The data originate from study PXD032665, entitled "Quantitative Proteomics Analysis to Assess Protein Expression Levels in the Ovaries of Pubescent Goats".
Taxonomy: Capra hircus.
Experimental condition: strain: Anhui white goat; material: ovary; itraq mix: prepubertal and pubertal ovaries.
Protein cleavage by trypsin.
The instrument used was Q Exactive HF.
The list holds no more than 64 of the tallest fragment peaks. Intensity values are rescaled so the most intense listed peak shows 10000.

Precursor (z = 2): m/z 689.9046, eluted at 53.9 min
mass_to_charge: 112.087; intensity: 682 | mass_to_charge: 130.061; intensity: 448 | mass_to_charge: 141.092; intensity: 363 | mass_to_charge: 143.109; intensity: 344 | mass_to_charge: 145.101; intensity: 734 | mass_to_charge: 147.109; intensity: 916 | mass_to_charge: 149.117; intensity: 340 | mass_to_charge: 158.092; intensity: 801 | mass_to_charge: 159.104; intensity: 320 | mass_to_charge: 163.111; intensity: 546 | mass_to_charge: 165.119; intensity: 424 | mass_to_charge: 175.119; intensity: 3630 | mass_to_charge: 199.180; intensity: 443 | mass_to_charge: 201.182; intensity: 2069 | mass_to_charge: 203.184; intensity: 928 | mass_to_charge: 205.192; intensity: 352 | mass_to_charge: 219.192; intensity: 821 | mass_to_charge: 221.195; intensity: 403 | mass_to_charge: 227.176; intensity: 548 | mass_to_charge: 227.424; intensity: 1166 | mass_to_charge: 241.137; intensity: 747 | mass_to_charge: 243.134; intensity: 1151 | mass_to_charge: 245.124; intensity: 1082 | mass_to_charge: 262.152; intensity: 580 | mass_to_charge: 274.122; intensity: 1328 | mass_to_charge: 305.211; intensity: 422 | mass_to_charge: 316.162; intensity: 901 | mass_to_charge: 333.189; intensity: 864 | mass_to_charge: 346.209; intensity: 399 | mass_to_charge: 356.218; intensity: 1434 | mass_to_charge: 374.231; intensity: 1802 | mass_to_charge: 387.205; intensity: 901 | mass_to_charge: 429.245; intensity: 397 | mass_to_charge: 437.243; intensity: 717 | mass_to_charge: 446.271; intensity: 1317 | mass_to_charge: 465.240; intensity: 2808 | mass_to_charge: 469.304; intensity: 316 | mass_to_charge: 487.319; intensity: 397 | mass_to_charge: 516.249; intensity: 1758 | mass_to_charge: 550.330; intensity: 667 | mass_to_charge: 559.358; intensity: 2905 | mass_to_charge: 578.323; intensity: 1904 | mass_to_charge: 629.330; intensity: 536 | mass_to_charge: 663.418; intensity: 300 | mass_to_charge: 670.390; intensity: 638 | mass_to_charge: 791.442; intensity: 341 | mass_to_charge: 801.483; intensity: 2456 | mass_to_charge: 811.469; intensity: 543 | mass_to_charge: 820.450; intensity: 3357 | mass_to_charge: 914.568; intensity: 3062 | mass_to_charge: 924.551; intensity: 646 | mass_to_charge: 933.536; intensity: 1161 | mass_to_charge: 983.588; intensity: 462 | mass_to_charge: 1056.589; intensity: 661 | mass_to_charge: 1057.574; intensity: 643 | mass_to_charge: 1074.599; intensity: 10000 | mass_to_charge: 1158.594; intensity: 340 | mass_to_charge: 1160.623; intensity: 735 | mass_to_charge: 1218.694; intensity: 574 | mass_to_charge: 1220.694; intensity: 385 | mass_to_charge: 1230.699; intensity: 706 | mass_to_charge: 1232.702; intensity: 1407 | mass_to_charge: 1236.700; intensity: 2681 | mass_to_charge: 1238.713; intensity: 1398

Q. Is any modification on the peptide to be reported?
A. Yes. Reportable: an iTRAQ 8-plex tag on the N-terminus and carbamidomethylation on C1.

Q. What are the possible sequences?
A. (+304.21)-C(+57.02)LIEILASR, 0.99

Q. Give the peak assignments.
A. 112.087 = immonium R-NH3, 158.092 = y1-NH3, 175.119 = y1, 245.124 = y2-NH3, 262.152 = y2, 305.211 = cleaved tag, 316.162 = y3-NH3, 333.189 = y3, 356.218 = int(LIE), 429.245 = y4-NH3, 437.243 = a1, 446.271 = y4, 465.240 = b1, 469.304 = int(LIEI), 550.330 = a2, 559.358 = y5, 578.323 = b2, 663.418 = a3, 670.390 = y6-H2O, 801.483 = y7, 820.450 = b4, 914.568 = y8, 933.536 = b5